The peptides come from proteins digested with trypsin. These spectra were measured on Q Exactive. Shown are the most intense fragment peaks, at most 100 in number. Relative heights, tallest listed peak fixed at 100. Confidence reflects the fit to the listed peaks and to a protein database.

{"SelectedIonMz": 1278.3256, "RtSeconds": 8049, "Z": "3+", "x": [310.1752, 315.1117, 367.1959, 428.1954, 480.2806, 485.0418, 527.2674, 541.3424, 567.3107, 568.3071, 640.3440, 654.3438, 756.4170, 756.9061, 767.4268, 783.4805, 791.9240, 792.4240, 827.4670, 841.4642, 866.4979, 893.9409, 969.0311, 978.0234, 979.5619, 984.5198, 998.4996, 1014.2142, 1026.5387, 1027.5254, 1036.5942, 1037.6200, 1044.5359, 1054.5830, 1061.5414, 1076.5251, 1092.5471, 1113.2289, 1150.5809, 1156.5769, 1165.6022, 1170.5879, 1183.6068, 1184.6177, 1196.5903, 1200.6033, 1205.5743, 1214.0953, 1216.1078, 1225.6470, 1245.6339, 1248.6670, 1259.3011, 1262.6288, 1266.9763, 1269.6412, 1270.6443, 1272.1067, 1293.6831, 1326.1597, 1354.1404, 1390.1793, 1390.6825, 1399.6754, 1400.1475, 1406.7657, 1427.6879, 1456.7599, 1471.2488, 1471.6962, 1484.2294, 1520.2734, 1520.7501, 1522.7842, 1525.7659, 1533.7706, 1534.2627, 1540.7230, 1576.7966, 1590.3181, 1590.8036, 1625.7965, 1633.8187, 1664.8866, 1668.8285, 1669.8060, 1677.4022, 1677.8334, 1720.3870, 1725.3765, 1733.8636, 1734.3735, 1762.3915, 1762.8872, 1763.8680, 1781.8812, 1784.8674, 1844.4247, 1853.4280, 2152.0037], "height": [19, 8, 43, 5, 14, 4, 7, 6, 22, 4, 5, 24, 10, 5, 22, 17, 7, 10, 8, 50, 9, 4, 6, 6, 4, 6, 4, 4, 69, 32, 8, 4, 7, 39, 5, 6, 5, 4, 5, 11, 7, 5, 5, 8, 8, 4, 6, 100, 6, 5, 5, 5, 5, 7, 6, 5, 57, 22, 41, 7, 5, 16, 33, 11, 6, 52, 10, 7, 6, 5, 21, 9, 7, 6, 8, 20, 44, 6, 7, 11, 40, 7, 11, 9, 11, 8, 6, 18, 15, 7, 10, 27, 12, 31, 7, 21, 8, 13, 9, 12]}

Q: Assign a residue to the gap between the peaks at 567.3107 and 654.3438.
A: Here the gap is 87.0331, a match for serine (S) with its residue mass of 87.0320.

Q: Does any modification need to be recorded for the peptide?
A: Yes. Mods: carbamidomethylation on C26.

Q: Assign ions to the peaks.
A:
m/z 310.1752: y2+
m/z 315.1117: internal PC(cam)G
m/z 367.1959: y3+
m/z 428.1954: internal LPC(cam)G
m/z 480.2806: y4+
m/z 527.2674: internal PC(cam)GLV
m/z 541.3424: b5+
m/z 567.3107: y5+
m/z 640.3440: internal PC(cam)GLVL
m/z 654.3438: y6+
m/z 756.4170: b14++
m/z 767.4268: y7+
m/z 783.4805: b7+
m/z 791.9240: b15++
m/z 792.4240: b15++ isotope
m/z 841.4642: b16++
m/z 866.4979: y8+
m/z 969.0311: b19++
m/z 1026.5387: b20++
m/z 1036.5942: y10+
m/z 1054.5830: b10+
m/z 1076.5251: y20++
m/z 1156.5769: b22++
m/z 1165.6022: b11-H2O+
m/z 1205.5743: b23-NH3++
m/z 1214.0953: b23++
m/z 1270.6443: b24++
m/z 1293.6831: y12+
m/z 1390.1793: y26++
m/z 1390.6825: b26-NH3++
m/z 1406.7657: y13+
m/z 1427.6879: b27++
m/z 1484.2294: b28++
m/z 1533.7706: b29++
m/z 1534.2627: b29++ isotope
m/z 1590.3181: b30++
m/z 1633.8187: b31++
m/z 1664.8866: b16-NH3+
m/z 1668.8285: b32-NH3++
m/z 1725.3765: b33-NH3++
m/z 1733.8636: b33++
m/z 1734.3735: b33++ isotope
m/z 1762.3915: b34++
m/z 1762.8872: b34++ isotope
m/z 1763.8680: y16-H2O+
m/z 1781.8812: y16+
m/z 2152.0037: y20+

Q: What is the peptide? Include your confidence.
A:
#1 LAVTRLEGVDEATRAVPTGDMEDLPC(cam)GLVLSSIGYK - very high

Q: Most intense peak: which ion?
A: For m/z 1214.0953, the assignment is b23++: the first 23 residues (LAVTRLEGVDEATRAVPTGDMED), charge 2+.